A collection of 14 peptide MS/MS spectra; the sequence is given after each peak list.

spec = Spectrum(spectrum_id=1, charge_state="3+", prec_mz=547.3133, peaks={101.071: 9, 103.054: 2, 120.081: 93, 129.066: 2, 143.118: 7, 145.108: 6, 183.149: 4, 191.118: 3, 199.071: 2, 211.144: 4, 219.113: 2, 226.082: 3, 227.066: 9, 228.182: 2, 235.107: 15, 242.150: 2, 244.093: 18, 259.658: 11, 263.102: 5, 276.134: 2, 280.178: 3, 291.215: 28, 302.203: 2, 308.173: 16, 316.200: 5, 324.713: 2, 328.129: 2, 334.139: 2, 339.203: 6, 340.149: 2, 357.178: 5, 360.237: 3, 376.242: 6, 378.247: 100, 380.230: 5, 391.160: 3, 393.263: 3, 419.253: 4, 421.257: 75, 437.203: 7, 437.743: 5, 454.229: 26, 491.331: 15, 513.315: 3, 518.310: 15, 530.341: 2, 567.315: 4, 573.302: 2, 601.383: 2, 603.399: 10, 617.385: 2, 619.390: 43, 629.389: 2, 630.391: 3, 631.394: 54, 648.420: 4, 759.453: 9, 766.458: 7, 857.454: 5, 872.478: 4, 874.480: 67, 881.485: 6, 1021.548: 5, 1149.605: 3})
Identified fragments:
378.25 y2
120.08 F immonium
421.26 b2
874.48 b6
631.39 b4
619.39 y5
291.22 y1
454.23 int PLQD
244.09 int QD
308.17 b1
235.11 int DF-CO
518.31 b3
491.33 y3
603.40 a4
759.45 b5
101.07 Q immonium
766.46 y6
339.20 int PLQ
145.11 cleaved tag
881.49 y7
263.10 int DF
357.18 int LQD
857.45 b6-NH3
1021.55 b7
211.14 int LP
183.15 int LP-CO
1149.61 b9
391.16 int QDF
360.24 y2-H2O
191.12 int FA-CO
393.26 a2
280.18 a1
219.11 int FA
601.38 y5-H2O
129.07 int AG
530.34 y4-H2O
276.13 int FAG
242.15 int LQ
334.14 int DFA
Possible identities:
- (+144.10)-YLPLQDFAGISK(+144.10) 0.99
Modified residues: an iTRAQ 4-plex tag on the N-terminus and an iTRAQ 4-plex tag on K12
Precursor error: -2.7 ppm
Share of listed intensity explained: 87%
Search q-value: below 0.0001
Source protein: Flavin-containing monooxygenase (Gm4846, B2RWH8)
Position in protein: 155-166

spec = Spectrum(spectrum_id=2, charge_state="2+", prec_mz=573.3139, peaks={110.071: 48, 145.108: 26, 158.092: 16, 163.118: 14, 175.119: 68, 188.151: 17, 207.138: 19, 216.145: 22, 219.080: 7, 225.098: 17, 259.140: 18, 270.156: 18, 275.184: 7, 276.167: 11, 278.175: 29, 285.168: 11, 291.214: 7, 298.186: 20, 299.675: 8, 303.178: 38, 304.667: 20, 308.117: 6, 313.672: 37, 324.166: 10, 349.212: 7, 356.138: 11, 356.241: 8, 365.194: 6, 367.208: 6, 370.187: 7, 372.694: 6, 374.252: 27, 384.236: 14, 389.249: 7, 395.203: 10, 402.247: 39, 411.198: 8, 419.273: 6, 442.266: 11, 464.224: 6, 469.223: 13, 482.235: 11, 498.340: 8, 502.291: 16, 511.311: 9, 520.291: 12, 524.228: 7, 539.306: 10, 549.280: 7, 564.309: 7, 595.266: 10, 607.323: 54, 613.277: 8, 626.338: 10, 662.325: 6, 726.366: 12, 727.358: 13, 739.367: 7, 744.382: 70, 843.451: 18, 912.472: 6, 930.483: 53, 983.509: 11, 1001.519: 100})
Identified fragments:
744.38 y6
175.12 y1
607.32 y5
930.48 y8
110.07 H immonium
402.25 b3
303.18 b2
313.67 b5²⁺
374.25 a3
145.11 cleaved tag
216.15 b1
304.67 b5-H2O²⁺
843.45 y7
259.14 y2-NH3
270.16 b4²⁺
188.15 a1
225.10 int HS
158.09 y1-NH3
384.24 b3-H2O
727.36 y6-NH3
469.22 int HSMI
520.29 y4
726.37 y6-H2O
285.17 b2-H2O
276.17 y2
356.14 int HSM
626.34 b5
539.31 b4
324.17 int SVH
511.31 a4
411.20 int SVHS
739.37 b6-H2O
389.25 y3
564.31 parent-H2O²⁺
275.18 a2
219.08 int SM
370.19 b6-H2O²⁺
912.47 y8-H2O
372.69 y6²⁺
Possible identities:
- (+144.10)-ASVHSMITR 0.99
Modified residues: an iTRAQ 4-plex tag on the N-terminus
Precursor error: -1.1 ppm
Share of listed intensity explained: 70%
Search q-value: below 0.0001
Source protein: Protein-tyrosine sulfotransferase 2 (Tpst2, O88856)
Position in protein: 186-194

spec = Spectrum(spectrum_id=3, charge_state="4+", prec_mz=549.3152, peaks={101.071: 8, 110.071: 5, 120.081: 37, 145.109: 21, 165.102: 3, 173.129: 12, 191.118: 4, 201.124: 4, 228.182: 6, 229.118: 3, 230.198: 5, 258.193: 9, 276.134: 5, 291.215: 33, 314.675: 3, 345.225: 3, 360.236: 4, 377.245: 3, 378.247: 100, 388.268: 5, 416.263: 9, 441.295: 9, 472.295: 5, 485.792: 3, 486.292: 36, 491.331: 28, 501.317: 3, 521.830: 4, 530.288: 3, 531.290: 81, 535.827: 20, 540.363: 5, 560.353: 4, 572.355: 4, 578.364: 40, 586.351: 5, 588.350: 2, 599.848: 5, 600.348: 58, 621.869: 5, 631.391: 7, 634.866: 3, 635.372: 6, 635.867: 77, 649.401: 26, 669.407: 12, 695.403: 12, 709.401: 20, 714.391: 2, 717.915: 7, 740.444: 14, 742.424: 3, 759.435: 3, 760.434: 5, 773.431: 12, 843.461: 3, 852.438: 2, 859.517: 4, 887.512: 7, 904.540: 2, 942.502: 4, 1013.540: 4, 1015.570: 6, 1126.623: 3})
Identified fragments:
378.25 y2
531.29 b4
635.87 b10²⁺
600.35 b9²⁺
578.36 y4
120.08 F immonium
486.29 b7²⁺
291.22 y1
491.33 y3
649.40 y5
145.11 cleaved tag
535.83 b8²⁺
709.40 b11²⁺
740.44 int PAK(+144.10)VEA
669.41 int PAK(+144.10)VE
173.13 int SL-CO
773.43 b12²⁺
441.30 int PAK(+144.10)
258.19 b1
416.26 b3
101.07 Q immonium
631.39 y5-H2O
276.13 int FQ
230.20 a1
388.27 a3
540.36 int PAK(+144.10)V
760.43 y6-NH3
360.24 y2-H2O
560.35 y4-H2O
201.12 int SL
572.36 int AK(+144.10)VE
501.32 int K(+144.10)VE
843.46 b14-H2O²⁺
345.23 b2
229.12 int VE
Possible identities:
- (+144.10)-ISADPAK(+144.10)VEAFQASLSK(+144.10) 0.99
Modified residues: an iTRAQ 4-plex tag on the N-terminus, an iTRAQ 4-plex tag on K7 and an iTRAQ 4-plex tag on K17
Precursor error: -2.4 ppm
Share of listed intensity explained: 85%
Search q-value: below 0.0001
Source protein: Phosphoglycerate kinase 2 (Pgk2, P09041)
Position in protein: 140-156

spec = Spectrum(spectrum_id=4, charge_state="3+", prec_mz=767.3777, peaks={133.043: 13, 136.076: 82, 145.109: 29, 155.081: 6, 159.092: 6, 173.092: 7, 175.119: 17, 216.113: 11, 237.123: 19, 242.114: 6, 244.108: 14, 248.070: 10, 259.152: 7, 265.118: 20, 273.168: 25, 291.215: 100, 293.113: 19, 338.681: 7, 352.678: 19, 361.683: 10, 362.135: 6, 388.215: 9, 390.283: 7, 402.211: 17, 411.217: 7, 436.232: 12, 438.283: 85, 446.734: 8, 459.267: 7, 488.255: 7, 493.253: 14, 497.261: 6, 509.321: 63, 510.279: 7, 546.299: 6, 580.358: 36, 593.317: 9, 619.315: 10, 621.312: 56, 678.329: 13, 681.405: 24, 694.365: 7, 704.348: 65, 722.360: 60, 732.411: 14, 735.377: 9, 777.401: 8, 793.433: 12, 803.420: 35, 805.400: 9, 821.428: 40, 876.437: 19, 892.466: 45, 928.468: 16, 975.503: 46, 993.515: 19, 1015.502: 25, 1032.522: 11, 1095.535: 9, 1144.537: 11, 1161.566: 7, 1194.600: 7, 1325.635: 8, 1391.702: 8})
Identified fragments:
291.22 y1
438.28 y2
136.08 Y immonium
704.35 b5-H2O
509.32 y3
722.36 b5
621.31 b4
975.50 b8-H2O
892.47 b7
821.43 b6
580.36 y4
803.42 b6-H2O
145.11 cleaved tag
1015.50 y8
273.17 b1
681.41 y5
265.12 int TY
293.11 int YE
237.12 int TY-CO
993.52 b8
928.47 y7
493.25 b3
133.04 C(cam) immonium
793.43 a6
436.23 b2
1144.54 y9
248.07 int SC(+57.02)
593.32 a4
173.09 int AT
694.37 a5
155.08 int AT-H2O
Possible identities:
- (+144.10)-QYGQTVATYESC(+57.02)STAAFK(+144.10) 0.99
Modified residues: an iTRAQ 4-plex tag on the N-terminus, carbamidomethylation on C12 and an iTRAQ 4-plex tag on K18
Precursor error: +3.4 ppm
Share of listed intensity explained: 76%
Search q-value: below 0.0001
Source protein: Carnitine O-palmitoyltransferase 2, mitochondrial (Cpt2, P52825)
Position in protein: 478-495

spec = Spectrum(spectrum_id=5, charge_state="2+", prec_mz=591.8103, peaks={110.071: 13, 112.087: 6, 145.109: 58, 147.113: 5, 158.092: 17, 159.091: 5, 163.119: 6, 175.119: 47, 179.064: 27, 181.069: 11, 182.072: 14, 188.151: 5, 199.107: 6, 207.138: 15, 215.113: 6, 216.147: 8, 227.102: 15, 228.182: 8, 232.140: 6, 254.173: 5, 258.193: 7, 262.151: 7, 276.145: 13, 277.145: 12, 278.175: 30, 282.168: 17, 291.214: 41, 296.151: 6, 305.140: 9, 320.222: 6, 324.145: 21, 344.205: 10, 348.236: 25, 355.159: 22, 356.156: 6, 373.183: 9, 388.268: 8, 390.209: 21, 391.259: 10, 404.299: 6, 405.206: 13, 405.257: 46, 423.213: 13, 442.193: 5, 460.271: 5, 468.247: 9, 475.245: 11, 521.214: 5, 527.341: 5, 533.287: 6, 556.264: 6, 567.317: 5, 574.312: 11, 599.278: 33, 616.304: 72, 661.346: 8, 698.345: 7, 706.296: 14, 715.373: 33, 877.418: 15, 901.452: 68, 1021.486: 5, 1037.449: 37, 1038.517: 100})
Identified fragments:
616.30 y5
901.45 y7
145.11 cleaved tag
175.12 y1
715.37 y6
599.28 y5-NH3
355.16 int PEQ
390.21 y3
158.09 y1-NH3
282.17 b1
110.07 H immonium
468.25 b2
373.18 y3-NH3
262.15 y2
698.35 y6-NH3
112.09 R-NH3 immonium
442.19 int PEQS
159.09 W immonium
254.17 a1
567.32 b3
Possible identities:
- (+144.10)-HWVPEQSR 0.99
Modified residues: an iTRAQ 4-plex tag on the N-terminus
Precursor error: -0.2 ppm
Share of listed intensity explained: 42%
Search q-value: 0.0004
Source protein: GDH/6PGL endoplasmic bifunctional protein (H6pd, Q8CFX1)
Position in protein: 382-389

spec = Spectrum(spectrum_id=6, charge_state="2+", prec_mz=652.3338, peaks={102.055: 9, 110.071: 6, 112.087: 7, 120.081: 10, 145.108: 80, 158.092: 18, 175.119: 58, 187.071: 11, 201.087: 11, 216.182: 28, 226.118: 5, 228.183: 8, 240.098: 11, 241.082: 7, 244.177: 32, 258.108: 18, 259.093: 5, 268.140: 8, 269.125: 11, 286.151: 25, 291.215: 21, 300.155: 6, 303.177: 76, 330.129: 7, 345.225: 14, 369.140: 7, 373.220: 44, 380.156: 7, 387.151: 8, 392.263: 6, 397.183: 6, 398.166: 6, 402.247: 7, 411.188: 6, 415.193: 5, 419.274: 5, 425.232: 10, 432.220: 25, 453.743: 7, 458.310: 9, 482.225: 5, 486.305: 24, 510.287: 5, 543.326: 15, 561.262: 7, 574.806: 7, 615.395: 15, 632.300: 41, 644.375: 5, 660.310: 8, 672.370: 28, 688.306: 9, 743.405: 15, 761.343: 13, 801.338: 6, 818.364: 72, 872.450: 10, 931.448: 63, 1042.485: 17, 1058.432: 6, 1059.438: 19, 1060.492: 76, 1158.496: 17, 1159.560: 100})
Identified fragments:
145.11 cleaved tag
303.18 y2
1060.49 y9
818.36 y7
931.45 y8
175.12 y1
373.22 b2
632.30 y5
244.18 b1
672.37 b5
216.18 a1
432.22 y3
286.15 y2-NH3
486.31 b3
258.11 int EQ
158.09 y1-NH3
1042.49 y9-H2O
543.33 b4
743.41 b6
345.23 a2
761.34 y6
187.07 int GE
240.10 int EQ-H2O
201.09 int EA
872.45 b7
102.06 E immonium
458.31 a3
387.15 int EEQ
330.13 int EAE
369.14 int EEQ-H2O
112.09 R-NH3 immonium
561.26 y4
241.08 int EE-H2O
300.16 int ELG
801.34 y7-NH3
644.38 a5
259.09 int EE
415.19 y3-NH3
Possible identities:
- (+144.10)-VELGEAEEQR 0.99
Modified residues: an iTRAQ 4-plex tag on the N-terminus
Precursor error: -0.5 ppm
Share of listed intensity explained: 74%
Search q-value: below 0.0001
Source protein: Patched domain-containing protein 3 (Ptchd3, Q0EEE2)
Position in protein: 20-29

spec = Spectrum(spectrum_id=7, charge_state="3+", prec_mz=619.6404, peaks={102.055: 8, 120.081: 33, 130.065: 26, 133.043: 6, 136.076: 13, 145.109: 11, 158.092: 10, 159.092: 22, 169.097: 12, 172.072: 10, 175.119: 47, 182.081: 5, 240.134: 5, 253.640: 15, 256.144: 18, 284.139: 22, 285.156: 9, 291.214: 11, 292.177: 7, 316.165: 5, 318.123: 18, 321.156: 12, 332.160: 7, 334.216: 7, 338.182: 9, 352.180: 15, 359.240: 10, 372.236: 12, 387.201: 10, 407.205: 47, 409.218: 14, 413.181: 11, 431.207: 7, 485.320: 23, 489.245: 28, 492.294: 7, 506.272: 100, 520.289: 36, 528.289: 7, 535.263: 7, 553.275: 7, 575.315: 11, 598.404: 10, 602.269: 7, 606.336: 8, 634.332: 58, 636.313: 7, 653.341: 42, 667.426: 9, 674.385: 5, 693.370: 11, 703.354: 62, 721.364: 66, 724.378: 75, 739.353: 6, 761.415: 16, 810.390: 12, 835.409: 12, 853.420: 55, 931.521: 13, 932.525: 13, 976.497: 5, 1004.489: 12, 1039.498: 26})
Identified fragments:
506.27 y4
724.38 y6
721.36 b5
703.35 b5-H2O
634.33 b4
853.42 y7
407.21 b2
175.12 y1
653.34 y5
520.29 b3
120.08 F immonium
489.25 y4-NH3
1039.50 y8
159.09 W immonium
284.14 int PW
256.14 int PW-CO
253.64 y4²⁺
409.22 y3
136.08 Y immonium
321.16 y2-NH3
1004.49 b7
835.41 y7-H2O
169.10 int PA
413.18 int PWE
693.37 a5
145.11 cleaved tag
387.20 int AFPA
158.09 y1-NH3
338.18 y2
102.06 E immonium
606.34 a4
492.29 a3
332.16 int PAY
292.18 b1
636.31 y5-NH3
316.17 int AFP
976.50 a7
Possible identities:
- (+144.10)-FDLNSPWEAFPAYR 0.99
Modified residues: an iTRAQ 4-plex tag on the N-terminus
Precursor error: -1.2 ppm
Share of listed intensity explained: 77%
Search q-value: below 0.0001
Source protein: NADH dehydrogenase [ubiquinone] iron-sulfur protein 3, mitochondrial (Ndufs3, Q9DCT2)
Position in protein: 232-245

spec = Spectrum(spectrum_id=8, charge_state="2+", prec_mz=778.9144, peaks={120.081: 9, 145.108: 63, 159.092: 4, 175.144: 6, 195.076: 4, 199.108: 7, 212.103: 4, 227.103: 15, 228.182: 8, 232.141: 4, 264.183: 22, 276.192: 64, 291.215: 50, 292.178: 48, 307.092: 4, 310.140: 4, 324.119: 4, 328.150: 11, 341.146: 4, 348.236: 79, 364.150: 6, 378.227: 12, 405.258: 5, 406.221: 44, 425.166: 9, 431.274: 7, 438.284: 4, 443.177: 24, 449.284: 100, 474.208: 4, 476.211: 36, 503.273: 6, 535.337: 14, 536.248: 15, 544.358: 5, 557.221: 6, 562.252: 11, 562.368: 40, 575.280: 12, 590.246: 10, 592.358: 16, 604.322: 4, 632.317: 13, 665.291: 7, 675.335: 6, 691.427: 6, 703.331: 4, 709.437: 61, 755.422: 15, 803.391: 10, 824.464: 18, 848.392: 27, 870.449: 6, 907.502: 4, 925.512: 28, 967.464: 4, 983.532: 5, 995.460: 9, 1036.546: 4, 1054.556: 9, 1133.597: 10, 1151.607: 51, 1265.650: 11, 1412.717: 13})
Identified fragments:
449.28 y3
348.24 y2
145.11 cleaved tag
709.44 y5
1151.61 y9
291.22 y1
292.18 b1
406.22 b2
562.37 y4
925.51 y7
848.39 b6
443.18 int PETD
264.18 a1
824.46 y6
227.10 int PE
632.32 b4
378.23 a2
328.15 int PET
1265.65 y10
590.25 int PETDF
1133.60 y9-H2O
120.08 F immonium
1054.56 y8
995.46 b7
199.11 int PE-CO
431.27 y3-H2O
503.27 b3
364.15 int TDF
691.43 y5-H2O
544.36 y4-H2O
604.32 a4
703.33 int PETDFL
1036.55 y8-H2O
967.46 a7
907.50 y7-H2O
310.14 int PET-H2O
212.10 int NP
341.15 int NPE
Possible identities:
- (+144.10)-FNPETDFLTGK(+144.10) 0.99
Modified residues: an iTRAQ 4-plex tag on the N-terminus and an iTRAQ 4-plex tag on K11
Precursor error: +1.1 ppm
Share of listed intensity explained: 74%
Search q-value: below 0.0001
Source protein: Aconitate hydratase, mitochondrial (Aco2, Q99KI0)
Position in protein: 507-517

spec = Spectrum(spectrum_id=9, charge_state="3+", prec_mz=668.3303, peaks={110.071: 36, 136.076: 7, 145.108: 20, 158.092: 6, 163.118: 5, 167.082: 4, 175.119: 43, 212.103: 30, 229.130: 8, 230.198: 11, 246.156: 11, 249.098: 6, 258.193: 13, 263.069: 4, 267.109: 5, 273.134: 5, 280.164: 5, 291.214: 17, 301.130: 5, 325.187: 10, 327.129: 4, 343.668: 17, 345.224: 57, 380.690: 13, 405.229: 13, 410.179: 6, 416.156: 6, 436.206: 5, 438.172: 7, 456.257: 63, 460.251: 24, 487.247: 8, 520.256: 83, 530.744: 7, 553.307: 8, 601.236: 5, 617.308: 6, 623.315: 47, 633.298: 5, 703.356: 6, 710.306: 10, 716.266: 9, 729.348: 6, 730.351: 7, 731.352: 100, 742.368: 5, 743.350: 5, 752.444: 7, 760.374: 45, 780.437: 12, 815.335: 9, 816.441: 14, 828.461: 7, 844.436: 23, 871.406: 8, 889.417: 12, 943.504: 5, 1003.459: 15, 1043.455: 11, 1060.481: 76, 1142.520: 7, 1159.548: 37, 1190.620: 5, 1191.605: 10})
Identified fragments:
731.35 b5
520.26 b3
1060.48 y9
456.26 b3-CH4SO
345.22 y3
623.32 y5
760.37 y6
175.12 y1
1159.55 y10
110.07 H immonium
212.10 int PN
460.25 y4
844.44 b6
145.11 cleaved tag
1003.46 y8
816.44 a6
258.19 b1
380.69 y6²⁺
405.23 b2
889.42 y7
780.44 b6-CH4SO
1043.46 y9-NH3
246.16 y2
230.20 a1
325.19 int PNI
871.41 y7-H2O
229.13 y2-NH3
553.31 b4-CH4SO
530.74 y9²⁺
136.08 Y immonium
1142.52 y10-NH3
438.17 int GNEH
416.16 int HYD
158.09 y1-NH3
249.10 int EH-H2O
617.31 b4
703.36 a5
742.37 y13²⁺
273.13 int HY-CO
436.21 y7-H2O²⁺
743.35 y6-NH3
267.11 int EH
301.13 int HY
943.50 b7
327.13 int DPN
263.07 int M(+15.99)D
Possible identities:
- (+144.10)-IM(+15.99)DPNIVGNEHYDVAR 0.99
Modified residues: an iTRAQ 4-plex tag on the N-terminus and oxidation on M2
Precursor error: -0.5 ppm
Share of listed intensity explained: 87%
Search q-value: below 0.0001
Source protein: ATP synthase F(1) complex catalytic subunit beta, mitochondrial (Atp5f1b, P56480)
Position in protein: 407-422

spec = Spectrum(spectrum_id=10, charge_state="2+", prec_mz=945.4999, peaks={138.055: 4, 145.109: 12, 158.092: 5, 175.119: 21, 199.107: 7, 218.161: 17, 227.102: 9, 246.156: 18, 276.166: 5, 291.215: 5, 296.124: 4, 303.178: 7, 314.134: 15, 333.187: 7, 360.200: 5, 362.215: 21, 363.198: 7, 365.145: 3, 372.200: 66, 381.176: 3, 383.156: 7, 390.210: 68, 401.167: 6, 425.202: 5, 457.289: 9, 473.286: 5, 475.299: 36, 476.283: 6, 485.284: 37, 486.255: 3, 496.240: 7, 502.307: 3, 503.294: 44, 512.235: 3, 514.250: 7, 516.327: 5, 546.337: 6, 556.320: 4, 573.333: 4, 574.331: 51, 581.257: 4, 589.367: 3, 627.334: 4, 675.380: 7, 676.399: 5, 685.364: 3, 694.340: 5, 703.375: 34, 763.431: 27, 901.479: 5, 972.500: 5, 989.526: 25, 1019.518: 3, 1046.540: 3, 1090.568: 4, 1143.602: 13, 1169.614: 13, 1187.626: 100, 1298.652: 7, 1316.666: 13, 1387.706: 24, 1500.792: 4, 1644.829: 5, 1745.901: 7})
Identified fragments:
1187.63 y11
390.21 b3
372.20 b3-H2O
574.33 b5
503.29 b4
485.28 b4-H2O
475.30 a4
703.38 b6
763.43 y7
989.53 y9
1387.71 y13
362.22 a3
175.12 y1
246.16 b1
218.16 a1
314.13 int PES
1316.67 y12
1169.61 y11-H2O
145.11 cleaved tag
227.10 int EP
363.20 y3
675.38 a6
199.11 int PT
303.18 b2
514.25 int PESSI
1298.65 y12-H2O
401.17 int PESS
476.28 y4
546.34 a5
901.48 b8
972.50 y9-NH3
676.40 y6
1644.83 y16
276.17 y2
425.20 int EPTP
158.09 y1-NH3
556.32 b5-H2O
1500.79 y14
296.12 int PES-H2O
1090.57 y10
627.33 int PESSIL
512.24 int PTPES
685.36 b6-H2O
589.37 y5
Possible identities:
- (+144.10)-TGSIAEPTPESSILSTR 0.99
Modified residues: an iTRAQ 4-plex tag on the N-terminus
Precursor error: -0.6 ppm
Share of listed intensity explained: 88%
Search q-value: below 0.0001
Source protein: Calmin (Clmn, Q8C5W0)
Position in protein: 395-411

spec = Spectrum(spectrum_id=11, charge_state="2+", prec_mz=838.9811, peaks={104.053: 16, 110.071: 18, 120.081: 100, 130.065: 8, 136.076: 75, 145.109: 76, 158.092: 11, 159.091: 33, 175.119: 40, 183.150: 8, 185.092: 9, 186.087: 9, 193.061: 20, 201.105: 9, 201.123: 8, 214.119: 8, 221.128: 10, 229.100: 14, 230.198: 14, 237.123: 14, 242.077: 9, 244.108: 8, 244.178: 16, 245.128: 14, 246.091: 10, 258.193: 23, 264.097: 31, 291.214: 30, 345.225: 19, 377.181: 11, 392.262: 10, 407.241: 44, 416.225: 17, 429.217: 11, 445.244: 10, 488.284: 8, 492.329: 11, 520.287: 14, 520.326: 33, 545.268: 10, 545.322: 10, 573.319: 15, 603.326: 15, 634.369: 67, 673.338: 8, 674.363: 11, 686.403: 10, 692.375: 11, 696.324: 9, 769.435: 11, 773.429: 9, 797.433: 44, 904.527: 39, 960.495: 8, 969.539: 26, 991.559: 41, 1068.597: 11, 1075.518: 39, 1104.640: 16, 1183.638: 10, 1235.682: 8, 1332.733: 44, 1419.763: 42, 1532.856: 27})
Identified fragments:
120.08 F immonium
145.11 cleaved tag
1332.73 y12
1419.76 y13
991.56 y9
175.12 y1
904.53 y8
258.19 b1
345.23 b2
1104.64 y10
104.05 M immonium
573.32 b4
230.20 a1
158.09 y1-NH3
429.22 int SPML
445.24 int LSPF
686.40 b5
545.32 a4
773.43 b6
1235.68 y11
673.34 int PMLSPF
Possible identities:
- (+144.10)-ISPMLSPFISSVVR 0.99
Modified residues: an iTRAQ 4-plex tag on the N-terminus
Precursor error: +1.4 ppm
Share of listed intensity explained: 41%
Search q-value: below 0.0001
Source protein: BRISC and BRCA1-A complex member 2 (Babam2, Q8K3W0)
Position in protein: 10-23

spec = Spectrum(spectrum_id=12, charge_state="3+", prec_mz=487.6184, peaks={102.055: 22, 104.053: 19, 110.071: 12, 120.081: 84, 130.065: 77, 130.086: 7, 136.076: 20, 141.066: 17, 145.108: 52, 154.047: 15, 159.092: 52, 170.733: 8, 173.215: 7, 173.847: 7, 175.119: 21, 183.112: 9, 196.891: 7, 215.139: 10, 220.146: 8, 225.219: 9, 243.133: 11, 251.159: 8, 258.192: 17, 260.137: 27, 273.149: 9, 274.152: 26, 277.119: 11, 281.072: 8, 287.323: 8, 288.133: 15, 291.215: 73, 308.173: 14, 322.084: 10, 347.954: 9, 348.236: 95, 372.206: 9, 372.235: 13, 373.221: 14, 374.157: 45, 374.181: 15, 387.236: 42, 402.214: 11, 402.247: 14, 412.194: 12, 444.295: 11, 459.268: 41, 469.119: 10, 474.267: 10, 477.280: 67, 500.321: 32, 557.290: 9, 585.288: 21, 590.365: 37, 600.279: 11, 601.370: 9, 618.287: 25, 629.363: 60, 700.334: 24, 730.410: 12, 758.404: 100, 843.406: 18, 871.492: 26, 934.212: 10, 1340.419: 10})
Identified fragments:
758.40 b5
348.24 y2
291.22 y1
477.28 y3
629.36 b4
145.11 cleaved tag
387.24 b2
459.27 y3-H2O
590.37 y4
500.32 b3
871.49 b6
274.15 b1
102.06 E immonium
730.41 a5
601.37 a4
Possible identities:
- (+144.10)-ELLEELLEGK(+144.10) 0.99
Modified residues: an iTRAQ 4-plex tag on the N-terminus and an iTRAQ 4-plex tag on K10
Precursor error: -3.0 ppm
Share of listed intensity explained: 46%
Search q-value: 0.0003
Source protein: Cingulin (Cgn, P59242)
Position in protein: 462-471

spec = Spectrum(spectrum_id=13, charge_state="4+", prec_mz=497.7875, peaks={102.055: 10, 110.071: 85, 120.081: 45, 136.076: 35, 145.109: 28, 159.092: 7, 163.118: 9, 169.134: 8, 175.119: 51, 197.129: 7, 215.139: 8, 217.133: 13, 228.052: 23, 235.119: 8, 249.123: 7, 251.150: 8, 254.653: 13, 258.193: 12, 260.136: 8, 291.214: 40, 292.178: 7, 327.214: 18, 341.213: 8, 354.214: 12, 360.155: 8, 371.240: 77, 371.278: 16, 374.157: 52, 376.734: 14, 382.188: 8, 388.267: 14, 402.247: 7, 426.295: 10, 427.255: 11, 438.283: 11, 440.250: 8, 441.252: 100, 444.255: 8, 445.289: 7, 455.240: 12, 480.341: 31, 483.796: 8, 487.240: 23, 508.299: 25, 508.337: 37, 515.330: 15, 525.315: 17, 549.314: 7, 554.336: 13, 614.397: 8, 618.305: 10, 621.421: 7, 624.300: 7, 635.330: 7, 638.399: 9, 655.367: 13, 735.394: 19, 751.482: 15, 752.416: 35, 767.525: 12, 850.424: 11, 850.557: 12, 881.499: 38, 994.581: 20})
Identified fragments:
441.25 b5²⁺
110.07 H immonium
371.24 y3
175.12 y1
120.08 F immonium
881.50 b5
136.08 Y immonium
752.42 y6
145.11 cleaved tag
508.30 y4
994.58 b6
735.39 y6-NH3
376.73 b4²⁺
254.65 y4²⁺
655.37 y5
554.34 b7²⁺
354.21 y3-NH3
427.26 int AEIL
102.06 E immonium
382.19 int PFH
341.21 b3²⁺
235.12 int HP
169.13 int PV-CO
197.13 int PV
Possible identities:
- (+144.10)-K(+144.10)TYAEILEPFHPVR 0.99
Modified residues: an iTRAQ 4-plex tag on the N-terminus and an iTRAQ 4-plex tag on K1
Precursor error: +3.7 ppm
Share of listed intensity explained: 55%
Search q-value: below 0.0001
Source protein: NADH dehydrogenase [ubiquinone] 1 subunit C2 (Ndufc2, Q9CQ54)
Position in protein: 107-120

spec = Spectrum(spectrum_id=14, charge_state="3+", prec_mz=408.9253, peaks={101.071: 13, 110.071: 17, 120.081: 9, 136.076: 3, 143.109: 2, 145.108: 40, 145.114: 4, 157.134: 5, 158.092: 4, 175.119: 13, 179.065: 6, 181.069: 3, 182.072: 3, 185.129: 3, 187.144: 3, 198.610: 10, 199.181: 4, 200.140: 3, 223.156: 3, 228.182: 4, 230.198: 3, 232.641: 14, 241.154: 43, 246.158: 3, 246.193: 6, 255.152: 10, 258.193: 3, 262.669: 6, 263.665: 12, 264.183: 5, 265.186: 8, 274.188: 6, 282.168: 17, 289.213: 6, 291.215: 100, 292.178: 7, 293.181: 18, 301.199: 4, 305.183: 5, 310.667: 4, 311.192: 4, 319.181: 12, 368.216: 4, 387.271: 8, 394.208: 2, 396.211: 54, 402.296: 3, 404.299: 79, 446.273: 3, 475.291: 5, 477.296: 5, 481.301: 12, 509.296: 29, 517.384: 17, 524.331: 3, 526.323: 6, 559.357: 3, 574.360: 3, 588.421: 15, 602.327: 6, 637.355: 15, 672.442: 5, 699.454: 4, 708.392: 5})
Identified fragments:
291.22 y1
404.30 y2
396.21 b2
145.11 cleaved tag
509.30 b3
282.17 b1
517.38 y3
110.07 H immonium
588.42 y4
637.36 b4
101.07 Q immonium
319.18 b4²⁺
481.30 a3
198.61 b2²⁺
255.15 b3²⁺
387.27 y2-NH3
274.19 y1-NH3
708.39 b5
157.13 int AL-CO
310.67 b4-NH3²⁺
368.22 a2
699.45 y5-NH3
185.13 int AL
Possible identities:
- (+144.10)-HNIQALLK(+144.10) 0.99
Modified residues: an iTRAQ 4-plex tag on the N-terminus and an iTRAQ 4-plex tag on K8
Precursor error: -4.3 ppm
Share of listed intensity explained: 65%
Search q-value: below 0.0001
Source protein: cAMP-dependent protein kinase type I-alpha regulatory subunit (Prkar1a, Q9DBC7)
Position in protein: 25-32

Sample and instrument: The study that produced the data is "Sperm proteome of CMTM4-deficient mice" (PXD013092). This one is from Mus musculus. Sample conditions: material: sperm; itraq mix: Cmtm4 knockout and wild type. Enzymatic digestion was performed using trypsin. Instrument used: Q Exactive.